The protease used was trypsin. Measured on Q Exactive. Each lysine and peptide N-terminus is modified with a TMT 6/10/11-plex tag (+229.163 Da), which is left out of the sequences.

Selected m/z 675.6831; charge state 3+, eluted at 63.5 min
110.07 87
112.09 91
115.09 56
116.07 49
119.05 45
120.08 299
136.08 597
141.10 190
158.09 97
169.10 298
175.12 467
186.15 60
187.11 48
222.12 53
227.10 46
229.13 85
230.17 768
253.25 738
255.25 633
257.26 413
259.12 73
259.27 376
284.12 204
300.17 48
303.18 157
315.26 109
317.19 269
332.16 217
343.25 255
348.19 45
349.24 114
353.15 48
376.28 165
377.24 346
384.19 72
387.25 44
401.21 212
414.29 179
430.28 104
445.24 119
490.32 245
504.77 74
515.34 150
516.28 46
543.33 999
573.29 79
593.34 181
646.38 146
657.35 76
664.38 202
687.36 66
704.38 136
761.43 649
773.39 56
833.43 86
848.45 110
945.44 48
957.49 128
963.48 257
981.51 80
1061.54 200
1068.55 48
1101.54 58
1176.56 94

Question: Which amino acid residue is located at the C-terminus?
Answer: Arginine, R.

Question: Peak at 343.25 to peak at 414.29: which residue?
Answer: It works out to 71.04, which fits alanine (A) (residue mass 71.04).

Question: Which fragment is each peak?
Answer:
| m/z | ion |
|---|---|
| 543.33 | b3 |
| 230.17 | whole tag |
| 761.43 | y7 |
| 136.08 | imm Y |
| 175.12 | y1 |
| 317.19 | y3 |
| 343.25 | b1 |
| 332.16 | int. YPA |
| 284.12 | int. PAD |
| 664.38 | y6 |
| 593.34 | y5 |
| 414.29 | b2 |
| 515.34 | a3 |
| 957.49 | b7 |
| 445.24 | int. PAYL |
| 315.26 | a1 |
| 430.28 | y4 |
| 158.09 | y1-NH3 |
| 112.09 | imm R-NH3 |
| 229.13 | y2-NH3 |
| 981.51 | y9 |
| 1101.54 | b9 |
| 1068.55 | y10 |
| 300.17 | y3-NH3 |
| 516.28 | int. PAYLA |
| 348.19 | int. AYL |

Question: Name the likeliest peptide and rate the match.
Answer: LAEMPADSGYPAYLAAR (almost certain, 99%)
Another precursor seems to contribute: FIWGDDVEEFRPER [z=3] - y3 401.21, b2 490.32, y5 704.38, y6 833.43, b5 848.45, b6 963.48, y8 1061.54, y9 1176.56